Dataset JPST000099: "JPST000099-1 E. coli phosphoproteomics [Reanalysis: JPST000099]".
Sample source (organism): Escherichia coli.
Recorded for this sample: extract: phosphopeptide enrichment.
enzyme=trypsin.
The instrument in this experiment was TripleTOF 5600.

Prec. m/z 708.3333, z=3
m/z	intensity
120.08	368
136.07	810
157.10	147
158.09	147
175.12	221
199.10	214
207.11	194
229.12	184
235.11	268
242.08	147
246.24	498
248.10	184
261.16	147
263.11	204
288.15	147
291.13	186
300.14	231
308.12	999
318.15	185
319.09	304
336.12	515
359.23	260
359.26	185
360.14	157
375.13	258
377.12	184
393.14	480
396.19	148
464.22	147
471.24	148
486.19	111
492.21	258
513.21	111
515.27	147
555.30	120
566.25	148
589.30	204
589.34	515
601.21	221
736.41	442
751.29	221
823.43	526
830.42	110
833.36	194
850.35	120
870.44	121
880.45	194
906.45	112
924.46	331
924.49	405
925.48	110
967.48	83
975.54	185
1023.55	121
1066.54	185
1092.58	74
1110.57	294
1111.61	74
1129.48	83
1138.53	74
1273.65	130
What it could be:
1. [Carbamidomethyl]-DYGVGSDVYSVTSFTELAR (65%)
2. D[Carbamidomethyl]YGVGSDVYSVTSFTELAR (5%)
Localization is not certain.
Ion assignments (first sequence): imm(F) at 120.08, imm(Y) at 136.07, GV internal at 157.10, y1-NH3 at 158.09, y1 at 175.12, SF-CO internal at 207.11, SF internal at 235.11, a2 at 308.12, b2 at 336.12, b3-H2O at 375.13, b3 at 393.14, b4 at 492.21, y5 at 589.34, y6 at 736.41, b7 at 751.29, y7 at 823.43, b8 at 850.35, y8 at 924.49, y9 at 1023.55, y10-H2O at 1092.58, y10 at 1110.57, y11 at 1273.65